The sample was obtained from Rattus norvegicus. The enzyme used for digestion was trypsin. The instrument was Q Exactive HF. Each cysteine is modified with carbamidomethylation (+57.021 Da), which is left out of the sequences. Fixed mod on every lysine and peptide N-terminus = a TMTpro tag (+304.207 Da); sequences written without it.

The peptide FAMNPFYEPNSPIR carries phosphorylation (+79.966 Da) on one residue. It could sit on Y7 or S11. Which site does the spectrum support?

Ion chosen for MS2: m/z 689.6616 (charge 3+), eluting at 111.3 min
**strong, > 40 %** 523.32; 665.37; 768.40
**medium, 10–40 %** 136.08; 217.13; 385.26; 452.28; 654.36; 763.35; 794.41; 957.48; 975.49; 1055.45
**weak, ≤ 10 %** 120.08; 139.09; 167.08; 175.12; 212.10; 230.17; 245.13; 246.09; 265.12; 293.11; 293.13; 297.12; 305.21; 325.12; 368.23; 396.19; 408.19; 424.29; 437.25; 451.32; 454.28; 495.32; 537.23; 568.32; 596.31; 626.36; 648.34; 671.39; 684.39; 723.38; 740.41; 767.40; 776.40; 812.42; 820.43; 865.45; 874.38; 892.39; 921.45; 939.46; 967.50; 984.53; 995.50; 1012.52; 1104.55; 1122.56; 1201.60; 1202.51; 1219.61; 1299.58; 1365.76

The modified site is S11, giving FAMNPFYEPNS(ph)PIR. Evidence: y(6)+ at 763.35 and y(7)+ at 892.39. Fits S11. Does not fit Y7.

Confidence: near certain
Ions assigned:
imm. F 120.08
imm. Y 136.08
y(1)+ 175.12
int. NP 212.10
int. PF-CO 217.13
int. PF 245.13
int. MN 246.09
int. YE-CO 265.12
int. YE 293.11
tag ion 305.21
y(3)-NH3+ 368.23
y(3)+ 385.26
int. PFY 408.19
a(1)+ 424.29
b(1)+ 452.28
y(4)-H3PO4+ 454.28
a(2)+ 495.32
b(2)+ 523.32
int. PFYE 537.23
y(5)-H3PO4+ 568.32
a(3)+ 626.36
b(3)+ 654.36
y(6)-H3PO4+ 665.37
a(4)+ 740.41
y(6)+ 763.35
b(4)+ 768.40
y(7)-H3PO4+ 794.41
b(5)+ 865.45
y(7)-H2O+ 874.38
y(7)+ 892.39
y(8)-H3PO4+ 957.48
a(6)+ 984.53
b(6)-NH3+ 995.50
b(6)+ 1012.52
y(8)+ 1055.45
y(9)-H3PO4+ 1104.55
y(10)-H3PO4+ 1201.60
y(9)+ 1202.51
y(10)+ 1299.58